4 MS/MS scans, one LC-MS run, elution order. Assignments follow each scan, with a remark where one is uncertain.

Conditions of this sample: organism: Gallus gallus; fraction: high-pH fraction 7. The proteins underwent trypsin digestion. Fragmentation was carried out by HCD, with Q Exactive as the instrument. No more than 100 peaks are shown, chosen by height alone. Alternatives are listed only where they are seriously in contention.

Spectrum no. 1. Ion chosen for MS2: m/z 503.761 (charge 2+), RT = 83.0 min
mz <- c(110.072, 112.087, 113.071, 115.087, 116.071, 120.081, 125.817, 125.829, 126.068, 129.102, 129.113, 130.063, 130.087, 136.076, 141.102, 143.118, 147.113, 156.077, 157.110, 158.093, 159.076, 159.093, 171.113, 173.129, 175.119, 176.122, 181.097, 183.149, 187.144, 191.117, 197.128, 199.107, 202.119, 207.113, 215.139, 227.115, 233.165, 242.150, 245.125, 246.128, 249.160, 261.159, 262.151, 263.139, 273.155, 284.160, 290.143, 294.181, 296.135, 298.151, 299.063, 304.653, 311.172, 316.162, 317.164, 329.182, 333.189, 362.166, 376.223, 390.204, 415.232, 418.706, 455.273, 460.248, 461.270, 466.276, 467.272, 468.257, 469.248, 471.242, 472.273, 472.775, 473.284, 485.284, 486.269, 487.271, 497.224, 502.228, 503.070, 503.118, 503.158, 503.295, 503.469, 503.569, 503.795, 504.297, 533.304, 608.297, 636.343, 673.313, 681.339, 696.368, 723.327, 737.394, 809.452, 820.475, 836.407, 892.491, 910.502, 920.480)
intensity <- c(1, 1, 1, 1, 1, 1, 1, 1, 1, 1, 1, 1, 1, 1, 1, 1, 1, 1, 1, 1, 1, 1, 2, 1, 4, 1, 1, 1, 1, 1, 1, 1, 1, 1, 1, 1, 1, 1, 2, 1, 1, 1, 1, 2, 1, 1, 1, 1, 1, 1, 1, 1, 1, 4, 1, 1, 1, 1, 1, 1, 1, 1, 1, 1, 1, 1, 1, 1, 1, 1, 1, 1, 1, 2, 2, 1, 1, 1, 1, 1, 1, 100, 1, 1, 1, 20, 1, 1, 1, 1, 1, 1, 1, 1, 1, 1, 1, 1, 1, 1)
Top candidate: AVLDHMLAH
ID confidence: 0.65
Other candidates: none of these (0.35)
Explained peaks:
156.077  y1+ +H
227.115  y2+ +A
471.242  y4+ +ML
608.297  y5+ +H
304.653  y5++
723.327  y6+ +D
362.166  y6++
836.407  y7+ +L
418.706  y7++
171.113  b2+ +AV
143.118  a2+
110.072  immonium H

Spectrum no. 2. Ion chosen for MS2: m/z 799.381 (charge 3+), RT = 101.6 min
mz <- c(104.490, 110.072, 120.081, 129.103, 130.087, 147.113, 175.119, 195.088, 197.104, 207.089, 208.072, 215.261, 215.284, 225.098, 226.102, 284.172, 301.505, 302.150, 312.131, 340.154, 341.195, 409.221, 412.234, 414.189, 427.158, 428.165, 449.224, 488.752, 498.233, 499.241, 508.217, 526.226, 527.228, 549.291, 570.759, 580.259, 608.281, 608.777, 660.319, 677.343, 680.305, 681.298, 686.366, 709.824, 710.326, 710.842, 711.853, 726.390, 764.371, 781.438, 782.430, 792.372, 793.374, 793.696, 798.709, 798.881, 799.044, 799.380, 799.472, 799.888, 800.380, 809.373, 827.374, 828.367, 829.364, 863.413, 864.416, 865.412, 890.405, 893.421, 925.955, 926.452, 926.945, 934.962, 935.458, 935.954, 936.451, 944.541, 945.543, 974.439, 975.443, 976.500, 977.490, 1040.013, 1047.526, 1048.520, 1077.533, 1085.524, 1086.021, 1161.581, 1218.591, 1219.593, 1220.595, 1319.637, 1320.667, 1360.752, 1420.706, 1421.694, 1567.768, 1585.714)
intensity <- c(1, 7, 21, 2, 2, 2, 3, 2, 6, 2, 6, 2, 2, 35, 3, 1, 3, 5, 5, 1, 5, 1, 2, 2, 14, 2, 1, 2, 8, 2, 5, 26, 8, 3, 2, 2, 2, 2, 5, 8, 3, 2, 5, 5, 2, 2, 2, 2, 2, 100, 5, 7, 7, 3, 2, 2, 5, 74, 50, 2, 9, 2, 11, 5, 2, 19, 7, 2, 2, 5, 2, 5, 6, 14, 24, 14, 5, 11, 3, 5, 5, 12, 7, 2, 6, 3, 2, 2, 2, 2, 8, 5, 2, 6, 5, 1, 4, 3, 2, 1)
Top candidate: SHSDVPGFFTTGNALADQHAGHK selected as M+2
ID confidence: 0.99
Other candidates: -
Theoretical neutral mass: 2393.1149 Da | Bond coverage: 20 of 22 | Residues whose order the peaks leave open: S1-H2, P6-G7
Explained peaks:
147.113  y1+ +K
284.172  y2+ +H
341.195  y3+ +G
412.234  y4+ +A
549.291  y5+ +H
677.343  y6+ +Q
792.372  y7+ +D
863.413  y8+ +A
976.500  y9+ +L
488.752  y9++
1047.526  y10+ +A
1161.581  y11+ +N
1218.591  y12+ +G
1319.637  y13+ +T
660.319  y13++
1420.706  y14+ +T
710.842  y14++
1567.768  y15+ +F
934.962  y18++ +PGF
1085.524  y21++ +SDV
225.098  b2+ +SH
312.131  b3+ +S
427.158  b4+ +D
526.226  b5+ +V
680.305  b7+ +PG
827.374  b8+ +F
414.189  b8++
974.439  b9+ +F
709.824  b14++
129.103  y1-H2O+
130.087  y1-NH3+
925.955  y18-H2O++
926.452  y18-NH3++
207.089  b2-H2O+
508.217  b5-H2O+
809.373  b8-H2O+
608.281  b12-H2O++
1585.714  b16-NH3+
197.104  a2+
498.233  a5+
799.380  a8+
798.709  parent+++
195.088  internal GH
302.150  internal PGF
110.072  immonium H
120.081  immonium F
226.102  b2+ M+1
428.165  b4+ M+1
527.228  b5+ M+1
608.777  b12-H2O++ M+1
710.326  b14++ M+1
793.374  y7+ M+1
799.044  parent+++ M+1
800.380  a8+ M+1
864.416  y8+ M+1
865.412  y8+ M+2
935.458  y18++ M+1
935.954  y18++ M+2
936.451  y18++ M+3
975.443  b9+ M+1
1048.520  y10+ M+1
1086.021  y21++ M+1
1219.593  y12+ M+1
1220.595  y12+ M+2

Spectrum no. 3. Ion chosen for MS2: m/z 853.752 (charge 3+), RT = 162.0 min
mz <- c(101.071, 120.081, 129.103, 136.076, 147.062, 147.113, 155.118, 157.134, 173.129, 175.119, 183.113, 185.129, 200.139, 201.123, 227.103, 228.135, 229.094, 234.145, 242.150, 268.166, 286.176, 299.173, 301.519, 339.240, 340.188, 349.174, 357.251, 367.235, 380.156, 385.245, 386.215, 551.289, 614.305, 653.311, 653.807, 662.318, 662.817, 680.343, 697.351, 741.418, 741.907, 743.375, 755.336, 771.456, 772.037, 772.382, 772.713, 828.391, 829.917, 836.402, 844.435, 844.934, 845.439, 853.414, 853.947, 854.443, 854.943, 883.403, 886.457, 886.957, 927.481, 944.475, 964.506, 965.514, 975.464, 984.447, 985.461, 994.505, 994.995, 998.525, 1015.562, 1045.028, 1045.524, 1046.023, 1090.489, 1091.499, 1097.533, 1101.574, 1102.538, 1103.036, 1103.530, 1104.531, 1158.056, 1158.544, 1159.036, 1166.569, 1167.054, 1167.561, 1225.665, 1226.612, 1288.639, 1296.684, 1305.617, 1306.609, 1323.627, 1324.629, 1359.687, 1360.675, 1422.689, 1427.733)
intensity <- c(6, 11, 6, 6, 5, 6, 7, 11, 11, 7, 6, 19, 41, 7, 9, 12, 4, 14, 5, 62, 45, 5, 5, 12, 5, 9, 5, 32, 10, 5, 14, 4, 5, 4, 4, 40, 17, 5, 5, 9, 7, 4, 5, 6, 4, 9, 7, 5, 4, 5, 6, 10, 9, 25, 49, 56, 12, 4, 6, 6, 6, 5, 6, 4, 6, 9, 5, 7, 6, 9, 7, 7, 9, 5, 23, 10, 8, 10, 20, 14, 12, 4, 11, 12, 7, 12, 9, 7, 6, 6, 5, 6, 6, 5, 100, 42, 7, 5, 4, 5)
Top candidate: NIQDTTDLDAIAK[+57.0215]DVFQHSQSR
ID confidence: 0.70
Other candidates: none of these (0.30)
Explained peaks:
175.119  y1+ +R
614.305  y5+
1288.639  y10+
1359.687  y11+ +A
680.343  y11++
829.917  y14++ +DAI
886.457  y15++ +L
994.505  y17++ +TD
1045.028  y18++ +T
1102.538  y19++ +D
1166.569  y20++ +Q
228.135  b2+ +NI
1158.056  y20-NH3++
200.139  a2+
101.071  immonium Q
120.081  immonium F
886.957  y15++ M+1
1045.524  y18++ M+1
1046.023  y18++ M+2
1103.036  y19++ M+1
1103.530  y19++ M+2

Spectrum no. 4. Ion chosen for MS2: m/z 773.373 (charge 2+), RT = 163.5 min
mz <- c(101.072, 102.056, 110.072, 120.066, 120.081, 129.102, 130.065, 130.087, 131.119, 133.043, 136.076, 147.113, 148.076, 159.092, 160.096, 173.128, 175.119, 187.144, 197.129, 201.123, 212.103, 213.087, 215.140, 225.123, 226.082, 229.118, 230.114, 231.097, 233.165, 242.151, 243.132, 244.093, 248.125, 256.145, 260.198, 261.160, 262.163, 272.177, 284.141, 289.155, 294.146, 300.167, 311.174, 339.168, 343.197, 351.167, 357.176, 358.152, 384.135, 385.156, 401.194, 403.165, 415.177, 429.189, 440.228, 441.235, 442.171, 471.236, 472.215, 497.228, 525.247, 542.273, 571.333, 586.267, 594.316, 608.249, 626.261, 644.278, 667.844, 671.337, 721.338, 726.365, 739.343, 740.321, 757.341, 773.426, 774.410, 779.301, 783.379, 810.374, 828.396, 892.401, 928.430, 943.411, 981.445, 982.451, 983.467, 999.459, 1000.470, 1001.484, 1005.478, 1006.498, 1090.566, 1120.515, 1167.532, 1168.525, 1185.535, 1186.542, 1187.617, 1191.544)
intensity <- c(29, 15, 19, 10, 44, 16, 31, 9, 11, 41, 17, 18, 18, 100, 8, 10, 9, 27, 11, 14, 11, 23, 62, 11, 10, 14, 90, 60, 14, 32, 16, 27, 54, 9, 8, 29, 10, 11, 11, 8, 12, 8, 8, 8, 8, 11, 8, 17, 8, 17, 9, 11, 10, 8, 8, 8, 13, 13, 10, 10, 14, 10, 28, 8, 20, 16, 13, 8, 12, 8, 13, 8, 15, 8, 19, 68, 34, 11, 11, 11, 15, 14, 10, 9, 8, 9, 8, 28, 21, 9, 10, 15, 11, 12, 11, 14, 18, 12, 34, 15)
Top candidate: EIC[+57.0215]GPSLAGNWLQT
ID confidence: 0.99
Other candidates: -
Theoretical neutral mass: 1544.7293 Da | Bond coverage: 8 of 13 | Residues whose order the peaks leave open: E1-I2, G4-S6, L7-A8, G9-N10
Explained peaks:
120.066  y1+ +T
248.125  y2+ +Q
243.132  b2+ +EI
403.165  b3+ +C[+57.0215]
644.278  b6+ +GPS
828.396  b8+ +LA
999.459  b10+ +GN
1185.535  b11+ +W
230.114  y2-H2O+
231.097  y2-NH3+
343.197  y3-H2O+
225.123  b2-H2O+
385.156  b3-H2O+
442.171  b4-H2O+
626.261  b6-H2O+
739.343  b7-H2O+
810.374  b8-H2O+
981.445  b10-H2O+
1167.532  b11-H2O+
1168.525  b11-NH3+
102.056  a1+
215.140  a2+
242.151  internal LAG
358.152  internal GNW
429.189  internal AGNW
471.236  internal GNWL
542.273  internal NWLQ
101.072  immonium Q
133.043  immonium C(cam)
159.092  immonium W
160.096  immonium W M+1
982.451  b10-H2O+ M+1
1000.470  b10+ M+1
1186.542  b11+ M+1